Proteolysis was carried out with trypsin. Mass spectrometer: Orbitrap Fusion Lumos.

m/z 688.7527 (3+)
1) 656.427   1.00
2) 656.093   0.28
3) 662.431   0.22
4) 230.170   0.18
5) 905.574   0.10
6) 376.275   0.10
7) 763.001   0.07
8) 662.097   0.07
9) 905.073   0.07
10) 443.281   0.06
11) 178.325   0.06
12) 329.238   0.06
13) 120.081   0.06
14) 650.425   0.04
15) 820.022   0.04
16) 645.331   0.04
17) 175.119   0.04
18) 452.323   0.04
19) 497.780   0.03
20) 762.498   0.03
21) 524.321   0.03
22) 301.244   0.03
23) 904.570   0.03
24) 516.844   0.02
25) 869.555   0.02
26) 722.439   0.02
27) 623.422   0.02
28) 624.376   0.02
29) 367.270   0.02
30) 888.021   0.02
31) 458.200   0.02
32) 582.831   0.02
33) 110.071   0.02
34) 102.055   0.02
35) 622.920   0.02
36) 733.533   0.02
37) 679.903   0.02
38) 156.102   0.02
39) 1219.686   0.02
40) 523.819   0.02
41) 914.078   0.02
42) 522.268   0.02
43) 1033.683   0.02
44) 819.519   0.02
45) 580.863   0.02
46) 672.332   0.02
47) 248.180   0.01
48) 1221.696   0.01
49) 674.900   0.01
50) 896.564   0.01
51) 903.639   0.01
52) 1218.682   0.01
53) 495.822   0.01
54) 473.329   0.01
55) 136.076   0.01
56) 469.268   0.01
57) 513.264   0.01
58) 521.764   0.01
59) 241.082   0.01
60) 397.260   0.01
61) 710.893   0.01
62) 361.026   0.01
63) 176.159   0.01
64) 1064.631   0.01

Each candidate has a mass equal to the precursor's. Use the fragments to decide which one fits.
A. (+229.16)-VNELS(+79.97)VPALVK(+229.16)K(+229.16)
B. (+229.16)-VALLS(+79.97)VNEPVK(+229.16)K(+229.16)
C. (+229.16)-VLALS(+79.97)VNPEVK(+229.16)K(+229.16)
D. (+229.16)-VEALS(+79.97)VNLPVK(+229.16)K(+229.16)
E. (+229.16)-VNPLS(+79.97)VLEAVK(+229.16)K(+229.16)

Answer: E

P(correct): 99%
Marked peaks: 656.093 precursor-98^3, 230.170 intact tag, 376.275 y1, 443.281 b2, 329.238 b1, 452.323 y4^2, 762.498 y10-98^2, 301.244 a1, 516.844 y5^2, 722.439 b5-98, 623.422 y7^2 isotope, 367.270 y2^2, 102.055 Imm-E, 622.920 y7^2, 733.533 y2, 819.519 y11-98^2, 903.639 y4